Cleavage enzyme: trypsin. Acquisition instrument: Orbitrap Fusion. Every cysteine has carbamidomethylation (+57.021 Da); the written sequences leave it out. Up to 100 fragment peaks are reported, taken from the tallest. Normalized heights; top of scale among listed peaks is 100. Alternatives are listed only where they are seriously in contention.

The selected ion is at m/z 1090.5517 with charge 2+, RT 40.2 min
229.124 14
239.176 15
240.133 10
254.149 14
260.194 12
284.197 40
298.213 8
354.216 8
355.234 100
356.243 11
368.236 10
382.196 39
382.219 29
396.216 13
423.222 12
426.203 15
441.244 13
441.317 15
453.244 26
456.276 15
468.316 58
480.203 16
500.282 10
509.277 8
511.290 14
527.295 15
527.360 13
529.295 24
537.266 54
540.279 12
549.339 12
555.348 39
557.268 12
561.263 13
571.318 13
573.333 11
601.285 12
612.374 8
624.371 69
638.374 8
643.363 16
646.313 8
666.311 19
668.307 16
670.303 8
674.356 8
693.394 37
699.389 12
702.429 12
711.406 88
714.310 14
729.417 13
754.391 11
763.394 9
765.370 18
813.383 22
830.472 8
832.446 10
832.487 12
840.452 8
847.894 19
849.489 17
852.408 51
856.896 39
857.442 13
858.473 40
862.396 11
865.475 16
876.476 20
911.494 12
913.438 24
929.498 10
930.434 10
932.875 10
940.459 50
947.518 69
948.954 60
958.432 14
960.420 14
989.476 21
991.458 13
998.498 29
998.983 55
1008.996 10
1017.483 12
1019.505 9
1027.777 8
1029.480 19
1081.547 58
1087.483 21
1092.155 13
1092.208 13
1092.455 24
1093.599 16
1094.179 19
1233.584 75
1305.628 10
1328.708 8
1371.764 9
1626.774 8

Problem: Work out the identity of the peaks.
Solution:
423.222 → y3
537.266 → y4
666.311 → y5
765.370 → y6
852.408 → y7
989.476 → y8
1233.584 → y10
813.383 → y14++
856.896 → y15++
913.438 → y16++
948.954 → y17++
998.498 → y18++
284.197 → b3
355.234 → b4
468.316 → b5
555.348 → b6
729.417 → b8
876.476 → b9
947.518 → b10
1328.708 → b13
1017.483 → b19++
847.894 → y15-H2O++
940.459 → y17-NH3++
624.371 → b7-H2O
711.406 → b8-H2O
858.473 → b9-H2O
929.498 → b10-H2O
1008.996 → b19-NH3++
1081.547 → prec-H2O++

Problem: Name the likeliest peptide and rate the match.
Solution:
1. AIVALSSSFAPFHSVENFEK - 99%